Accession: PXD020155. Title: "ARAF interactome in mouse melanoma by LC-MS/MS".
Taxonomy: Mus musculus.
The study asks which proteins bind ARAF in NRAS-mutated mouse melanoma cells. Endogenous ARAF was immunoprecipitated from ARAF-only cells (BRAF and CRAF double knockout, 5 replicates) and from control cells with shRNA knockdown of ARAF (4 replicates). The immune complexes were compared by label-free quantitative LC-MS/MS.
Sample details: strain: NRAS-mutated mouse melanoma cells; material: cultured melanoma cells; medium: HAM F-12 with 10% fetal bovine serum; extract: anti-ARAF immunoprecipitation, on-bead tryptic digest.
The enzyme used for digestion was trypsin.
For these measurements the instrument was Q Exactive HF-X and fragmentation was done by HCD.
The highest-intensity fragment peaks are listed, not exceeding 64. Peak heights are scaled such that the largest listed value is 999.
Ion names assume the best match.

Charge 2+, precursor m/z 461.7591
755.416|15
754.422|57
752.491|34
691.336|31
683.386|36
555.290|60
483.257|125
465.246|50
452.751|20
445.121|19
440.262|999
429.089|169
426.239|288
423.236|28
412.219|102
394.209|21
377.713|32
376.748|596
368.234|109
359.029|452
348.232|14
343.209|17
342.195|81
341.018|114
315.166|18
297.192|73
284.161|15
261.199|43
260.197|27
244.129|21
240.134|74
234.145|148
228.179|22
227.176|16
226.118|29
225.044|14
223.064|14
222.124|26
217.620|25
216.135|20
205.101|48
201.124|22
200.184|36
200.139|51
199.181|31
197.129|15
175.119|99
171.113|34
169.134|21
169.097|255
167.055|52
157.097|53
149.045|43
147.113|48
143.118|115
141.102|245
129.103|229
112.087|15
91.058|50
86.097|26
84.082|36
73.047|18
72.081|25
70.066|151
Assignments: 175.119 (y(1)), 343.209 (y(3)), 440.262 (y(4)), 555.290 (y(5)), 683.386 (y(6)), 342.195 (y(6)++), 754.422 (y(7)), 377.713 (y(7)++), 426.239 (y(8)++), 169.097 (b(2)), 240.134 (b(3)), 368.234 (b(4)), 483.257 (b(5)), 423.236 (y(4)-NH3), 222.124 (b(3)-H2O), 465.246 (b(5)-H2O), 141.102 (a(2)), 452.751 (prec-H2O++), 200.139 (internal AK), 216.135 (internal KD-CO), 244.129 (internal KD), 297.192 (internal PAK), 315.166 (internal AKD), 412.219 (internal PAKD), 70.066 (Imm-P), 84.082 (Imm-K-NH3), 112.087 (Imm-R-NH3)
Best hit: APAKDPPAR
Probability: 99%
Modifications: none | Elemental formula: C40H67N13O12 | Calculated monoisotopic mass: 921.5032 Da | Precursor error: +0.5 ppm | Bond coverage: 7 of 8 | Protein's organism: Mus musculus | Precursor neutral mass: 921.504 Da